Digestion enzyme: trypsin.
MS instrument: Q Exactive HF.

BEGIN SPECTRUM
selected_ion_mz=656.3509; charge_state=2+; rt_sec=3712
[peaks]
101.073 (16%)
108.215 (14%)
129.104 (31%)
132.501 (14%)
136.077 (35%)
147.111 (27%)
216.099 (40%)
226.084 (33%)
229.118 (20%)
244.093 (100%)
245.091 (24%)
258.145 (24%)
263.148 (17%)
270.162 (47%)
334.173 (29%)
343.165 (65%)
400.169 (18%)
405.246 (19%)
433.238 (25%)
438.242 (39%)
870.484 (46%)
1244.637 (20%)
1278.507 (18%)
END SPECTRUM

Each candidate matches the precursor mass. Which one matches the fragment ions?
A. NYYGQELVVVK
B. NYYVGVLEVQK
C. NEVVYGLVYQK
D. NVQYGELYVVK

C, peptide NEVVYGLVYQK. The b and y ion matches total 1 for A, 1 for B, 5 for C and 1 for D.

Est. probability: 99%
Explained peaks:
b2 244.093
b3 343.165
y7 870.484
a2 216.099
y3 438.242
imm. Y 136.077
b2-H2O 226.084
y1-H2O 129.104
y1 147.111
y2-NH3 258.145
imm. Q 101.073